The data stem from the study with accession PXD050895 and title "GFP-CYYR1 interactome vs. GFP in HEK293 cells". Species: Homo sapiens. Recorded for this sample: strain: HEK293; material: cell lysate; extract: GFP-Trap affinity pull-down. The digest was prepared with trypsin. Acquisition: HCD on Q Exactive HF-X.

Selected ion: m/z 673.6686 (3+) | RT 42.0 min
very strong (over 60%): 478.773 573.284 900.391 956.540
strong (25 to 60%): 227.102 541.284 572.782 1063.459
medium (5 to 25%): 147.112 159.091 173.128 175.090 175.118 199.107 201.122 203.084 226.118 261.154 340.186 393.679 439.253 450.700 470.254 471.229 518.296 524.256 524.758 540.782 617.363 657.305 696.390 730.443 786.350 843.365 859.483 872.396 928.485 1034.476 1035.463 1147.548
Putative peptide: RGEAGWEGGYPEIVKENK (prob. 99%)
Modified residues: none
Molecular formula: C89H135N25O29
Monoisotopic mass: 2017.9858 Da
Bonds covered: 12 of 17
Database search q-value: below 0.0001
Source protein: RNA cytosine C(5)-methyltransferase NSUN2 (NSUN2, Q08J23)
Species: Homo sapiens
Stretches of unproven order: R1-G5, K15-E16
Annotated peaks: y1 at 147.112, immonium W at 159.091, int PE-CO at 199.107, int PE at 227.102, y2 at 261.154, int PEI at 340.186, b7^2+ at 393.679, int PEIV at 439.253, b9^2+ at 450.700, y8-NH3^2+ at 470.254, b5 at 471.229, y8^2+ at 478.773, y4 at 518.296, y5 at 617.363, b6 at 657.305, int PEIVKE at 696.390, y6 at 730.443, b7 at 786.350, b8 at 843.365, y7 at 859.483, a9 at 872.396, b9 at 900.391, y8 at 956.540, a10 at 1035.463, b10 at 1063.459